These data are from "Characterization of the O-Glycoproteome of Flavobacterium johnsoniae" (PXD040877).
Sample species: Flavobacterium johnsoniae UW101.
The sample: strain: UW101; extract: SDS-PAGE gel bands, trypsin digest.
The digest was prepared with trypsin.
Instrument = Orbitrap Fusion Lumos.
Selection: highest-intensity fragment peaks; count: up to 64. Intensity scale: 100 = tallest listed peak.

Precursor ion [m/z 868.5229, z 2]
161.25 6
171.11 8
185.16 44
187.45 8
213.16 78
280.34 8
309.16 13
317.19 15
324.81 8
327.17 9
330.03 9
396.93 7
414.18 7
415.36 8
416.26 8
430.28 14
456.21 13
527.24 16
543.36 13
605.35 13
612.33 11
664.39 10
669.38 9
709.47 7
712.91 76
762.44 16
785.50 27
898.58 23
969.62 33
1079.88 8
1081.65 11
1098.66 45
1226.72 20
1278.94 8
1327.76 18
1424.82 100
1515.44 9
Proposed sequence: VLVPTQEAINKLIAAR
Est. probability: 0.99
Calculated mass: 1735.0356 Da | Mass error: -2.5 ppm | Backbone bonds with an ion: 11 of 15 | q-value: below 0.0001 | Protein's organism: Flavobacterium johnsoniae | Neutral mass: 1735.031 Da | Residues the ladder does not order: V1-L2, N10-K11, A14-R16
Peak annotations: 317.19 y3 +AAR, 430.28 y4 +I, 543.36 y5 +L, 785.50 y7 +NK, 898.58 y8 +I, 969.62 y9 +A, 1098.66 y10 +E, 1226.72 y11 +Q, 1327.76 y12 +T, 664.39 y12++, 1424.82 y13 +P, 712.91 y13++, 762.44 y14++ +V, 213.16 b2 +VL, 605.35 y11-NH3++, 185.16 a2, 309.16 internal-PTQ-H2O, 327.17 internal-PTQ, 456.21 internal-PTQE, 527.24 internal-PTQEA